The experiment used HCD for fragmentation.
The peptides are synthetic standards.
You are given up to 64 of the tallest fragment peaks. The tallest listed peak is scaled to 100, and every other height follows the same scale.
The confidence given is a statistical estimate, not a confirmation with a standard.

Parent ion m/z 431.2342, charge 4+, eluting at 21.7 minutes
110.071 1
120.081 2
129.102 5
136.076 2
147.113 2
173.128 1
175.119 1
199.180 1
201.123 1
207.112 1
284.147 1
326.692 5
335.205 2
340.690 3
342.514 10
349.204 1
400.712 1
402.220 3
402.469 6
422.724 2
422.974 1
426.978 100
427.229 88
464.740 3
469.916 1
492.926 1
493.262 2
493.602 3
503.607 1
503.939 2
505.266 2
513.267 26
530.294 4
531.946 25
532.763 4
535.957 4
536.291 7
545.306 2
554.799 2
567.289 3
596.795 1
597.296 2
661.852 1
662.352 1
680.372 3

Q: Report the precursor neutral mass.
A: Result 1720.908 Da; calc: (m/z − 1.00728) × 4.

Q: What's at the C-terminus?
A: Arginine, symbol R.

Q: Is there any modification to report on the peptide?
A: None to report.

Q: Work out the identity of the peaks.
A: y1+ at 175.12 | y6++ at 400.71 | y7++ at 464.74 | y8++ at 513.27 | y8+++ at 342.51 | y11++ at 661.85 | y12+++ at 493.60 | y13+++ at 531.95 | b6++ at 349.20 | b5-NH3+ at 567.29 | b5-NH3++ at 284.15 | b6-NH3+ at 680.37 | b6-NH3++ at 340.69 | parent-NH3++++ at 426.98 | int(SL-CO) at 173.13 | int(SL) at 201.12 | parent-NH3++++ M+1 at 427.23 | y11++ M+1 at 662.35

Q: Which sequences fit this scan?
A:
* KDRPSLPQERPGWR (prob. 99%)

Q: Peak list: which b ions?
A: b6.

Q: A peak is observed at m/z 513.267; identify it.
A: Ion y8++ is the peak at m/z 513.267: the last 8 residues (PQERPGWR), charge 2+.